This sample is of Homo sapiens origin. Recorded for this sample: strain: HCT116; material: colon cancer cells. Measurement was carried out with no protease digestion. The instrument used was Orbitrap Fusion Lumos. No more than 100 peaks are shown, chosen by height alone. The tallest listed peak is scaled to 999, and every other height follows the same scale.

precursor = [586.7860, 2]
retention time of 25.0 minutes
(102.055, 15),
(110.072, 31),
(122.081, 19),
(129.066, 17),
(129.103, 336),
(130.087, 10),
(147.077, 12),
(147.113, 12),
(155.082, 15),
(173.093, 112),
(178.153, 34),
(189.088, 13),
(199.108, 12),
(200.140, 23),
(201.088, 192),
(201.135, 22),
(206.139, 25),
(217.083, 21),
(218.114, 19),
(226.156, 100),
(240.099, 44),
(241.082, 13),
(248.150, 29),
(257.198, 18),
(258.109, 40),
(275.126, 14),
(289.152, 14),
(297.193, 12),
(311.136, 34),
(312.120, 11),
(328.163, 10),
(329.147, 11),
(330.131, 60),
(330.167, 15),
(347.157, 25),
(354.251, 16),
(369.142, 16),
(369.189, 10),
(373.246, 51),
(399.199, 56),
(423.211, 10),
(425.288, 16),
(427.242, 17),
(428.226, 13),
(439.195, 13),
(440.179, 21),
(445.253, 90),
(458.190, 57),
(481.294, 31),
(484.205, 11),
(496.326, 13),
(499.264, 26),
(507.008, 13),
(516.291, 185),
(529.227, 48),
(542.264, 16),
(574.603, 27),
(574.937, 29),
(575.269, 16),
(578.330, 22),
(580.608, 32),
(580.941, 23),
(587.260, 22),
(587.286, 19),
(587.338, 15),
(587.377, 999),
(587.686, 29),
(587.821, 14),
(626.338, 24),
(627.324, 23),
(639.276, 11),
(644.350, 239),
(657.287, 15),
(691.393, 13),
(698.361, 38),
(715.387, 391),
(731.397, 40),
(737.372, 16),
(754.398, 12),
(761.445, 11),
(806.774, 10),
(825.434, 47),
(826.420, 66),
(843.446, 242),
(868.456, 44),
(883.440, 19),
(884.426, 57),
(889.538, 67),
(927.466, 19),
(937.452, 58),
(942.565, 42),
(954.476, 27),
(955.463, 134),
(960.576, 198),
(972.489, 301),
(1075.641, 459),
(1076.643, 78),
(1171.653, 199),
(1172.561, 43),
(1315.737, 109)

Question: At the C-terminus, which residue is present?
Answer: Alanine (A).

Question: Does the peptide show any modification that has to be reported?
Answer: No, none to report.

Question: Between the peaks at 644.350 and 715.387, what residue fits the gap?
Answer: The spacing comes out at 71.037. That corresponds to alanine (A), residue mass 71.037.

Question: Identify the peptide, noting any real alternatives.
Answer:
#1 AEEQAQARAQA: very high, 99%

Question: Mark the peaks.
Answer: y2 (218.114); y3 (289.152); y4 (445.253); y5 (516.291); y6 (644.350); y7 (715.387); y8 (843.446); y9 (972.489); b2 (201.088); b3 (330.131); b4 (458.190); b5 (529.227); b6 (657.287); b8 (884.426); b9 (955.463); b10 2+ (542.264); y4-H2O (427.242); y4-NH3 (428.226); y5-NH3 (499.264); y6-NH3 (627.324); y7-NH3 (698.361); y8-NH3 (826.420); y9-H2O (954.476); b3-H2O (312.120); b4-H2O (440.179); b6-H2O (639.276); b9-H2O (937.452); a2 (173.093); a9 (927.466); internal EQ-H2O (240.099); internal EQ (258.109); internal EQA-H2O (311.136); internal QAQ (328.163); internal EQA (329.147); internal QAQA (399.199); Imm-E (102.055)

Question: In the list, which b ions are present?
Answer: b2, b3, b4, b5, b6, b8, b9 and b10.

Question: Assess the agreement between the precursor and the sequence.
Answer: Compared with the calculated m/z (586.7864), the error amounts to -0.6 ppm.

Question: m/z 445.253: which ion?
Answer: The peak at m/z 445.253 comes from y4, that is, the last 4 residues (RAQA), charge 1+.

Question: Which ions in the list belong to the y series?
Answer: y2, y3, y4, y5, y6, y7, y8 and y9.